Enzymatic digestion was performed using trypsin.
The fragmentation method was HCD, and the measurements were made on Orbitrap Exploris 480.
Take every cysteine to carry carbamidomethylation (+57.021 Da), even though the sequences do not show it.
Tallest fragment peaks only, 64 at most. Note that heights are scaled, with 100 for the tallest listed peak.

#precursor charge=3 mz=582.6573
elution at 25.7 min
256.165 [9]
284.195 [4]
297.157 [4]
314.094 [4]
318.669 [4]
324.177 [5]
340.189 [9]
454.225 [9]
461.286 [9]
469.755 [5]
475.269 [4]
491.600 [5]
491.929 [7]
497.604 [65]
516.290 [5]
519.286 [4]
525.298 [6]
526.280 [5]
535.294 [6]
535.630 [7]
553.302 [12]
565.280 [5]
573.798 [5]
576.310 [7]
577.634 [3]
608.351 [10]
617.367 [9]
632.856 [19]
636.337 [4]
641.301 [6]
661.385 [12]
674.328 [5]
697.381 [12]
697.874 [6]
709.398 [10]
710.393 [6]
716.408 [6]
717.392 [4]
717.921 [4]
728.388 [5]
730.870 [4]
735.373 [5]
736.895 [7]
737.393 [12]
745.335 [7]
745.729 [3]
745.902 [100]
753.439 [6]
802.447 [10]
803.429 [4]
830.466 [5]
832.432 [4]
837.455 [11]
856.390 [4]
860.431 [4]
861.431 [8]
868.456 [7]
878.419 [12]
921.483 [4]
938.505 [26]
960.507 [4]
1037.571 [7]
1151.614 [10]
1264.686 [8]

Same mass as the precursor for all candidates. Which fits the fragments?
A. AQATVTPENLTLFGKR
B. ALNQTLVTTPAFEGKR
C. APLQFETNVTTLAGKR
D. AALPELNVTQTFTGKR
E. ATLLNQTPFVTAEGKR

D, which is AALPELNVTQTFTGKR. Compare the matched b and y ions: 0 for A, 2 for B, 0 for C, 16 for D and 1 for E.

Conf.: high
Fragment ions: 256.165 b3, 340.189 LPE internal, 461.286 y4, 469.755 y8^2, 497.604 y13^3, 519.286 y9^2, 535.294 y14^3, 535.630 y14^3 13C, 553.302 PELNV internal, 576.310 y10^2, 608.351 y5, 632.856 y11^2, 697.381 y12^2, 709.398 b7, 736.895 y13-18^2, 737.393 y13-17^2, 745.902 y13^2, 802.447 y14^2, 837.455 y7, 921.483 y8-17, 938.505 y8, 1037.571 b10, 1151.614 y10, 1264.686 y11